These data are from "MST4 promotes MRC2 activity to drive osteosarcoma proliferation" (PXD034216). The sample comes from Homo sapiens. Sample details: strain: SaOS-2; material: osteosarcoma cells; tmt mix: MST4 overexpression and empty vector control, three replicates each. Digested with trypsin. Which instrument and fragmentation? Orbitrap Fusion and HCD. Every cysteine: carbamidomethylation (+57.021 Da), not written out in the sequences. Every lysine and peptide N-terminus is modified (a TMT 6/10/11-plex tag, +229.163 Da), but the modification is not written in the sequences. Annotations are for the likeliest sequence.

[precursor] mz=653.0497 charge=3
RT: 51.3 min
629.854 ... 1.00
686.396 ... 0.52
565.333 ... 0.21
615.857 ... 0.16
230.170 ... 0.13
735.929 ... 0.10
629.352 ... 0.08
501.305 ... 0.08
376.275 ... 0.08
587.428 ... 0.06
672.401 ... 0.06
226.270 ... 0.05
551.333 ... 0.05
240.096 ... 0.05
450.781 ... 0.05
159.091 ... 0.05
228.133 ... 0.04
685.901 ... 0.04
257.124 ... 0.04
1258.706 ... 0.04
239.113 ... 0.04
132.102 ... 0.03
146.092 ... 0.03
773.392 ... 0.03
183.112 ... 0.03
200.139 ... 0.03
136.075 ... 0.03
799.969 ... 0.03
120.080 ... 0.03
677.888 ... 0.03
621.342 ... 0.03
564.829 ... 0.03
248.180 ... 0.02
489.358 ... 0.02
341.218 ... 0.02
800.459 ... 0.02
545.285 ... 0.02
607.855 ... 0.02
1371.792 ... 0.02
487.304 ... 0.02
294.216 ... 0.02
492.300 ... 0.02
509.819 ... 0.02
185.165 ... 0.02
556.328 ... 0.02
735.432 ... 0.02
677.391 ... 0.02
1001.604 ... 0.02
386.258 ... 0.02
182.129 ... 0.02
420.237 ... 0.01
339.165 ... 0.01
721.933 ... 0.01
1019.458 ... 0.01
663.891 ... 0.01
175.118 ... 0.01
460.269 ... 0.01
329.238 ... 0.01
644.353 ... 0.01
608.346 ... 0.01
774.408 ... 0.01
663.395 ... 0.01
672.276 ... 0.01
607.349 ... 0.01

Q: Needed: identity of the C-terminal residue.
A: Leucine or isoleucine, symbol L/I.

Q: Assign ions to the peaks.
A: 132.102 y1, 587.428 b1, 294.216 b1^2+, 386.258 b3^2+, 450.781 b4^2+, 1001.604 b5, 501.305 b5^2+, 565.333 b6^2+, 1258.706 b7, 629.854 b7^2+, 1371.792 b8, 686.396 b8^2+, 735.929 b9^2+, 799.969 b10^2+, 341.218 y3-H2O, 492.300 b5-H2O^2+, 556.328 b6-H2O^2+, 621.342 b7-NH3^2+, 677.391 b8-H2O^2+, 677.888 b8-NH3^2+, 200.139 internal VQ-CO, 228.133 internal VQ, 257.124 internal QQ, 230.170 cleaved tag

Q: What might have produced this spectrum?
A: KPSETQELVQQVL
P(correct): 0.99
Other possibilities: none close